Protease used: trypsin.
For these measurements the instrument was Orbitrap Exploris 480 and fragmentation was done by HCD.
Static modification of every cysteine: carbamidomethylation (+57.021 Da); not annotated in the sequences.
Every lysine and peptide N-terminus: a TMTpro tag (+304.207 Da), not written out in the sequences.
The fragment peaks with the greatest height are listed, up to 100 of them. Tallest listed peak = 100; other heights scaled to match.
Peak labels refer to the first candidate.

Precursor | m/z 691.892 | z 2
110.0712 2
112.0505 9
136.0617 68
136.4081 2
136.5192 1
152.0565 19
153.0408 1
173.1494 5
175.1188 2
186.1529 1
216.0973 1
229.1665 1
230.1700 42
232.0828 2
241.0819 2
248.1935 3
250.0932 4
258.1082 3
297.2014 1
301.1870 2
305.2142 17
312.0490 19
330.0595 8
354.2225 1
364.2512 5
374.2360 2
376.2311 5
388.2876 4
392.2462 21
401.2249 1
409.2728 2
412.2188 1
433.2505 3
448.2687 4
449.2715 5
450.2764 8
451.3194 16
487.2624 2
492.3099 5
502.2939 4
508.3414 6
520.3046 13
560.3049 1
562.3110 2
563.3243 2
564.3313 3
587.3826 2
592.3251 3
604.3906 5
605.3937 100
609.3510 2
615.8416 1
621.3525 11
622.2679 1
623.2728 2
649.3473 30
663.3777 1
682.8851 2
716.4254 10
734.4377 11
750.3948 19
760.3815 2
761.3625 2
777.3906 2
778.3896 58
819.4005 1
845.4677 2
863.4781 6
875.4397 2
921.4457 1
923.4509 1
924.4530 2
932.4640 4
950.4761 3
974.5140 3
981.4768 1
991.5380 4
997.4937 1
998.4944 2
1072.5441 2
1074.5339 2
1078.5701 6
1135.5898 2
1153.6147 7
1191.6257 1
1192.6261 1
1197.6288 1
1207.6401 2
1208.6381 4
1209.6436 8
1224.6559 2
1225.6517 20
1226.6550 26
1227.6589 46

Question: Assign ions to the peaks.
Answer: y1 +K at 451.3194; y2 +G at 508.3414; y3 +P at 605.3937; y4 +E at 734.4377; y5 +E at 863.4781; y6 +Q at 991.5380; b1 +S at 392.2462; b2 +Q at 520.3046; b3 +E at 649.3473; b4 +E at 778.3896; b5 +P at 875.4397; b6 +G at 932.4640; y3-H2O at 587.3826; y4-H2O at 716.4254; y5-H2O at 845.4677; y6-NH3 at 974.5140; y6-H2O^2 at 487.2624; b2-H2O at 502.2939; b4-H2O at 760.3815; b4-NH3 at 761.3625; a1 at 364.2512; a2 at 492.3099; a3 at 621.3525; a4 at 750.3948; p-H2O^2 at 682.8851; int(QE) at 258.1082; tag ion at 305.2142

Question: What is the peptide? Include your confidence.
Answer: SQEEPGK
Confidence: 99%

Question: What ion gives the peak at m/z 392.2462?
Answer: The ion at m/z 392.2462 is b1, corresponding to the first residue (S), charge 1+.